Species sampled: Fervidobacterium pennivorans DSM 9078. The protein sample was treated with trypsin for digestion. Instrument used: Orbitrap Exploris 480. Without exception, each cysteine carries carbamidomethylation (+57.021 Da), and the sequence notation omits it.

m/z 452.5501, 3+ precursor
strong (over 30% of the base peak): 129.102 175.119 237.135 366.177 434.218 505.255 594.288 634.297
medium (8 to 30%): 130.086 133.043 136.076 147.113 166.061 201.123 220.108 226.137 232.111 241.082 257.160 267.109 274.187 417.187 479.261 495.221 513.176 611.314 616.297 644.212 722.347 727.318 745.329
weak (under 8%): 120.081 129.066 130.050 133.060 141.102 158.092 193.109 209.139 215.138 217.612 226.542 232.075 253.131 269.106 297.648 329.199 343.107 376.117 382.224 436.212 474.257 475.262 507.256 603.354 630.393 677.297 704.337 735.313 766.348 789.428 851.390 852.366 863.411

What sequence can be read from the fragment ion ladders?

The 3+ precursor ion, m/z 452.5501, has neutral mass 1354.628 Da.

y series (read from the C-terminus; start 19.018, water plus a proton):
y1 175.119: +156.101 = R
y2 274.187: +99.068 = V
y3 434.218: +160.031 = C(+57.02)
y4 505.255: +71.037 = A
y5 634.297: +129.042 = E
Between the last y ion and the whole peptide (MH+): 721.34 = an unread stretch

b-ion series, N-terminus onward, starting at 1.007 (a proton):
b2 237.135: +236.128 = possibly H + V (order not shown)
b3 366.177: +129.042 = E
b4 479.261: +113.084 = L/I
b5 594.288: +115.027 = D
b6 722.347: +128.059 = Q
b7 851.390: +129.043 = E

That gives <236.128>ELDQEACVR; these steps do not settle the rest. L is written for L/I.

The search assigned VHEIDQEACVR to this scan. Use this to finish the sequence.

Gap 236.128 -> VH (236.127)
Its calculated mass is 1354.630 Da, and the precursor gives 1354.628.

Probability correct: 99%
Marked peaks: y4 (505.26), y3 (434.22), b3 (366.18), y1 (175.12), b2 (237.14), y5 (634.30), b5 (594.29), y2 (274.19), b4 (479.26), b6 (722.35), immonium C(cam) (133.04), HEID internal (495.22), y6-17 (745.33), y3-17 (417.19), HE internal (267.11), y2-17 (257.16), AC internal (232.08), b7 (851.39), y1-17 (158.09), a2 (209.14), y3^2 (217.61), b5^2 (297.65), y4^2 (253.13), b6-18 (704.34)